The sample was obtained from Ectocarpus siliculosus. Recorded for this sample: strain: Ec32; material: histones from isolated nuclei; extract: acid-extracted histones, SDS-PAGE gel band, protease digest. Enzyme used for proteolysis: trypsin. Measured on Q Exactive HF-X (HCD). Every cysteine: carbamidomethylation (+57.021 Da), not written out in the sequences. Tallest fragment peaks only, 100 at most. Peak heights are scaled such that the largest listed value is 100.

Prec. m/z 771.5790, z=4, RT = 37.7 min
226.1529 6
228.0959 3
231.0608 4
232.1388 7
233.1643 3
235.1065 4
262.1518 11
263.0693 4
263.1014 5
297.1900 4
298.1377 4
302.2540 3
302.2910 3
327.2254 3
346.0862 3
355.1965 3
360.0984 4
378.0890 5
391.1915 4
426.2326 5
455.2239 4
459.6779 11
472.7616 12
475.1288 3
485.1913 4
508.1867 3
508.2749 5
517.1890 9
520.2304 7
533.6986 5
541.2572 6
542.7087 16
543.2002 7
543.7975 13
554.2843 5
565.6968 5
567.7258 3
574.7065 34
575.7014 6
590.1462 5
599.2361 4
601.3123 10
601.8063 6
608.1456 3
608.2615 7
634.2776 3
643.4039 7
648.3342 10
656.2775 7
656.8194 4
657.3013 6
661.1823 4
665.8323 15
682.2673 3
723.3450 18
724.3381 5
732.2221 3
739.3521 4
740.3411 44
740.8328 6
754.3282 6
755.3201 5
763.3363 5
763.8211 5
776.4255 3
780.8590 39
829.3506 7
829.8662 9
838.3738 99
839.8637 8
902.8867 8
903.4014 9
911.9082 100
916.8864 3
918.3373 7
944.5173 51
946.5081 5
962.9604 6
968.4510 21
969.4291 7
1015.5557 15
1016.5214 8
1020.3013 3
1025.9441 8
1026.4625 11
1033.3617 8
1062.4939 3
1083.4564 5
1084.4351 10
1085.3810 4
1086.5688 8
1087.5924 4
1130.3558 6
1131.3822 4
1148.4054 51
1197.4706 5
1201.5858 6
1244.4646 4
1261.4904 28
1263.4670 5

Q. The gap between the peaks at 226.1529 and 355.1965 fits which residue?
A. Delta = 129.0436; match: glutamate (E) (residue mass 129.0426).

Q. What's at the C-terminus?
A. That is arginine (R).

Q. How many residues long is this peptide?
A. Number of residues: 27.

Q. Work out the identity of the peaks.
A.
| m/z | ion |
|---|---|
| 262.15 | y2 +SR |
| 391.19 | y3 +E |
| 520.23 | y4 +E |
| 648.33 | y5 +K |
| 776.43 | y6 +K |
| 944.52 | y8 +PA |
| 472.76 | y8 2+ |
| 1015.56 | y9 +A |
| 508.27 | y9 2+ |
| 1086.57 | y10 +A |
| 543.80 | y10 2+ |
| 601.31 | y11 2+ +D |
| 665.83 | y12 2+ +E |
| 723.35 | y13 2+ +D |
| 780.86 | y14 2+ +D |
| 838.37 | y15 2+ +D |
| 911.91 | y16 2+ +F |
| 968.45 | y17 2+ +L |
| 1025.94 | y18 2+ +D |
| 1083.46 | y19 2+ +D |
| 226.15 | b2 +KP |
| 355.20 | b3 +E |
| 426.23 | b4 +A |
| 541.26 | b5 +D |
| 656.28 | b6 +D |
| 918.34 | b8 +DM(ox) |
| 459.68 | b8 2+ |
| 1033.36 | b9 +D |
| 517.19 | b9 2+ |
| 1148.41 | b10 +D |
| 574.71 | b10 2+ |
| 1261.49 | b11 +L |
| 656.82 | y12-H2O 2+ |
| 829.87 | y15-NH3 2+ |
| 902.89 | y16-H2O 2+ |
| 903.40 | y16-NH3 2+ |
| 508.19 | b9-H2O 2+ |
| 1131.38 | b10-NH3 |
| 565.70 | b10-H2O 2+ |
| 1244.46 | b11-NH3 |
| 231.06 | DD internal |
| 235.11 | FD-CO internal |
| 263.07 | DM(ox) internal |
| 263.10 | FD internal |
| 297.19 | PAK internal |
| 298.14 | PEA internal |
| 346.09 | DDD internal |
| 475.13 | DDDE internal |

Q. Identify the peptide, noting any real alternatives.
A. KPEADDDM(ox)DDLFDDDEDAAPAKKEESR
Match confidence: near certain

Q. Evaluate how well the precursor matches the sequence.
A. +1.2 ppm, based on a calculated m/z of 771.5781.

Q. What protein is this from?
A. Translation elongation factor EF1B beta/delta subunit guanine nucleotide exchange domain-containing protein (Esi_0100_0099, D8LCD3), residues 50 to 76.

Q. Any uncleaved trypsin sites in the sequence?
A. The peptide has 2, after K22 and K23.